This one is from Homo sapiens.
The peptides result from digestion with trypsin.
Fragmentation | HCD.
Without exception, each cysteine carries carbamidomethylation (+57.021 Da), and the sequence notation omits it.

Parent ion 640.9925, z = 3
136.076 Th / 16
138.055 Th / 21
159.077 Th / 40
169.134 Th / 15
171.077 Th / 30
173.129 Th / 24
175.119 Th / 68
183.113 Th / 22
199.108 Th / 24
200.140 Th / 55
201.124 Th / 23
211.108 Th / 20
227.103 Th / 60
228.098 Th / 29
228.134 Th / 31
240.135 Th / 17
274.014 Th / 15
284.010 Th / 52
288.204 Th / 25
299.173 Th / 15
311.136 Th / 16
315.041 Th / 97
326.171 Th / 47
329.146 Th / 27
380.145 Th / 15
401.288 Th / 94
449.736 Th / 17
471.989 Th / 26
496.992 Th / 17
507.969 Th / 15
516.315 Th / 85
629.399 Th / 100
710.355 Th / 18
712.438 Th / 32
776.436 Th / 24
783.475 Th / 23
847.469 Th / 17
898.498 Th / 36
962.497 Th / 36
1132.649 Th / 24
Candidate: TGSTPEVSTVDAM[Oxidation]LDLIR
Assignment confidence: 0.99
Alternative assignments: none in contention
Elemental formula: C80H137N21O31S; Calculated monoisotopic mass: 1919.9510 Da; Share of listed intensity explained: 50%; Backbone bonds with an ion: 9 of 17; Species: Homo sapiens; Observed mass: 1919.956 Da; Residues the ladder does not order: T1-G2, S3-V10
Fragment assignments: 175.119 [y1], 288.204 [y2], 401.288 [y3], 516.315 [y4], 629.399 [y5], 776.436 [y6], 847.469 [y7], 962.497 [y8], 159.077 [b2], 712.438 [y6-CH4SO], 783.475 [y7-CH4SO], 898.498 [y8-CH4SO], 228.098 [b3-H2O], 329.146 [b4-H2O], 326.171 [PEV internal]